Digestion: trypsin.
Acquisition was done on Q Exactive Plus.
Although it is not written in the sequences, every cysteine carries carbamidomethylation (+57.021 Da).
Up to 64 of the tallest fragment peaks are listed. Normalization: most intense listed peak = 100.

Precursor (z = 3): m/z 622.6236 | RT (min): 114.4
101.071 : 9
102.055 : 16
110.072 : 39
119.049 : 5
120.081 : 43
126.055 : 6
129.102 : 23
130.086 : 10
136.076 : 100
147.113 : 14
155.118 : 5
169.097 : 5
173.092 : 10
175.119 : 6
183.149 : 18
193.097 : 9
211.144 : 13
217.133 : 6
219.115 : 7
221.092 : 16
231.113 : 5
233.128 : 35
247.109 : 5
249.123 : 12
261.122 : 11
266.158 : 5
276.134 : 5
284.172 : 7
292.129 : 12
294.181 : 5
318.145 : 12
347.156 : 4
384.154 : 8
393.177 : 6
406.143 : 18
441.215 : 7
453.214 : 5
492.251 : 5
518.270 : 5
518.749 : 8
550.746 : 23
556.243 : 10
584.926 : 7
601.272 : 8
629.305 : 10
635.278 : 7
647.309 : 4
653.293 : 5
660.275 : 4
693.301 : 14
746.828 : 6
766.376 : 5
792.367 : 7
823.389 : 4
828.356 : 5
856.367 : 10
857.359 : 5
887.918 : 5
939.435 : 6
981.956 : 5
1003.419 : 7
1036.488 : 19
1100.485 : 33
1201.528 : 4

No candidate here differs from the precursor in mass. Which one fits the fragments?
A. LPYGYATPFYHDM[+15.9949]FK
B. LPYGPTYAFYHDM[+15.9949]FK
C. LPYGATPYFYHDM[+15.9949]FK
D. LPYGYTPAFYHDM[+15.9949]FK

Choose A, LPYGYATPFYHDM[+15.9949]FK. Count of matched b and y ions: 16 for A, 11 for B, 11 for C and 11 for D.

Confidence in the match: 99%
Fragment annotation:
- Imm-H, 110.072
- Imm-F, 120.081
- y1-18, 129.102
- y1-17, 130.086
- Imm-Y, 136.076
- y1, 147.113
- int. AT, 173.092
- a2, 183.149
- int. YG-28, 193.097
- b2, 211.144
- int. YG, 221.092
- int. PY-28, 233.128
- int. PY, 261.122
- int. GYA, 292.129
- y2, 294.181
- int. PYG, 318.145
- y5(2+), 347.156
- int. YGY, 384.154
- int. GYAT, 393.177
- y3, 441.215
- y8-64(2+), 518.749
- y8(2+), 550.746
- y4, 556.243
- y14(3+), 584.926
- y9(2+), 601.272
- y5-64, 629.305
- b6-18, 647.309
- int. PYGYAT, 653.293
- int. PFYHD, 660.275
- y5, 693.301
- y12(2+), 746.828
- b7, 766.376
- y6-64, 792.367
- y13(2+), 828.356
- y6, 856.367
- y7-64, 939.435
- y7, 1003.419
- y8-64, 1036.488
- y8, 1100.485
- y9, 1201.528